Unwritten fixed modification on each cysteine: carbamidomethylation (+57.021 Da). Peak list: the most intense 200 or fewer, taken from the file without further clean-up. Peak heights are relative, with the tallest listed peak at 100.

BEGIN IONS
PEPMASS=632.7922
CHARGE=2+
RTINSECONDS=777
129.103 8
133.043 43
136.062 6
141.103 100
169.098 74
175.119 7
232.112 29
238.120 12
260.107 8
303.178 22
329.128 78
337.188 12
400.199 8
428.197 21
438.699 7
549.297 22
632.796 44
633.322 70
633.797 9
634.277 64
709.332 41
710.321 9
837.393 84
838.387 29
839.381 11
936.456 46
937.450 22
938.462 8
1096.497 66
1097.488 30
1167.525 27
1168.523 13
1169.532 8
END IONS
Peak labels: y1 +R 175.119; y5 549.297; y6 +C 709.332; y7 +Q 837.393; y8 +V 936.456; y9 +C 1096.497; y10 +A 1167.525; b2 +PA 169.098; b3 +C 329.128; b4 +V 428.197; a2 141.103; a4 400.199; p(2+) 632.796; int(CV-CO) 232.112; int(CV) 260.107; immonium C(cam) 133.043; y10 isotope 1168.523; y10 2nd isotope 1169.532
Rank 1: PACVQCTATTR - firm, 99%
Modified residues: only the fixed ones; Elemental formula: C49H85N17O18S2; Backbone bonds with an ion: 7 of 10; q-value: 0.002; From protein: Glutaredoxin-like protein NrdH (Pden_4375, A1BA95); Protein's organism: Paracoccus denitrificans; Precursor neutral mass: 1263.570 Da; Order not shown by the fragments: T7-T10

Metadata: This one is from Paracoccus denitrificans PD1222. The digesting enzyme was trypsin. Mass spectrometer: Q Exactive.